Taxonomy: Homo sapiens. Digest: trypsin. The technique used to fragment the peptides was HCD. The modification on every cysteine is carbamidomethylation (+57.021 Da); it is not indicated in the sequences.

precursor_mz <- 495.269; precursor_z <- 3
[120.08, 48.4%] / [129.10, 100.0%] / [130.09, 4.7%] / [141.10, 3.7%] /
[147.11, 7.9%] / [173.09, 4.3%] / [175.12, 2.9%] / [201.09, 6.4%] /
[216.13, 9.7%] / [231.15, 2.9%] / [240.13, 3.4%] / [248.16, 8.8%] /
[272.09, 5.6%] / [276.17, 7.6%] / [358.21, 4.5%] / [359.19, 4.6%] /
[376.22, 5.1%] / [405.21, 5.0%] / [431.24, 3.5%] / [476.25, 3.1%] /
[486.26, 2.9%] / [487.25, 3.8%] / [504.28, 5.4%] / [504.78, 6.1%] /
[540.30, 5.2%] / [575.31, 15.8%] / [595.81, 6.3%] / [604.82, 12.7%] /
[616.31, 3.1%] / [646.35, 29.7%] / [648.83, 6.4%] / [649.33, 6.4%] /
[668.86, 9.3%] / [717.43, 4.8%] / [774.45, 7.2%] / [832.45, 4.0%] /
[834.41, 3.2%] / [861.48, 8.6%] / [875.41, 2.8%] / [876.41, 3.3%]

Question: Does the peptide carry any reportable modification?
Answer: No modification to report.

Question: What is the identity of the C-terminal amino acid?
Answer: Lysine (K).

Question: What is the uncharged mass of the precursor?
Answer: Computed: 1482.785 Da. Method: (m/z − 1.00728) × 3.

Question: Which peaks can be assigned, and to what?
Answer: 147.11 (y1 +K) | 248.16 (y2 +T) | 376.22 (y3 +Q) | 504.28 (y4 +Q) | 575.31 (y5 +A) | 646.35 (y6 +A) | 774.45 (y7 +K) | 861.48 (y8 +S) | 431.24 (y8++) | 504.78 (y9++ +F) | 540.30 (y10++ +A) | 604.82 (y11++ +E) | 668.86 (y12++ +K) | 276.17 (b2 +FK) | 405.21 (b3 +E) | 476.25 (b4 +A) | 129.10 (y1-H2O) | 130.09 (y1-NH3) | 358.21 (y3-H2O) | 359.19 (y3-NH3) | 486.26 (y4-H2O) | 487.25 (y4-NH3) | 595.81 (y11-H2O++) | 173.09 (int. EA-CO) | 201.09 (int. EA) | 216.13 (int. SK) | 120.08 (Imm-F)

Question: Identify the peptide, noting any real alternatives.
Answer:
1. FKEAFSKAAQQTK 0.99

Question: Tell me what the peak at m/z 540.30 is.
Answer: m/z 540.30 corresponds to y10++, i.e. the last 10 residues (AFSKAAQQTK), charge 2+.